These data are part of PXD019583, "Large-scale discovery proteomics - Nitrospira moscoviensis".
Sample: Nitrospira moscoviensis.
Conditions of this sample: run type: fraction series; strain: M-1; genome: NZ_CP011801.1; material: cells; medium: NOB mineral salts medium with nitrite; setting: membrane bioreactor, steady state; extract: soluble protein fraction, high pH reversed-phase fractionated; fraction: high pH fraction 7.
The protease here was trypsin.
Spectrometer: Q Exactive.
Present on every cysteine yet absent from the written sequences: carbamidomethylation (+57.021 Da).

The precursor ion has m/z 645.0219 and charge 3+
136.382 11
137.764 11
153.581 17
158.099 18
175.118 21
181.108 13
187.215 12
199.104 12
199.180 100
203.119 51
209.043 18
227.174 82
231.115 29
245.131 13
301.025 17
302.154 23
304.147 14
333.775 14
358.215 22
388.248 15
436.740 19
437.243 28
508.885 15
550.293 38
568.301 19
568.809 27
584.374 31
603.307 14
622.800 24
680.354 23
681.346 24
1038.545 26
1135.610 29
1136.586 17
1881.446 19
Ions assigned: 388.25 (y4), 584.37 (y6), 1038.55 (y10), 1135.61 (y11), 568.30 (y11^2), 227.17 (b2), 358.22 (b3), 680.35 (y14-18^2), 199.18 (a2), 203.12 (internal MV-28), 231.12 (internal MV), 245.13 (internal IM)
Best hit: LIMVVGANPTESHPVLGAK
P(correct): 90%
Modifications: none
Calculated monoisotopic mass: 1932.0503 Da
Precursor mass error: -3.3 ppm
Bonds covered: 6 of 18
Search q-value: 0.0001
Order taken from the database: V4-N8, T10-H13, P14-V15, L16-K19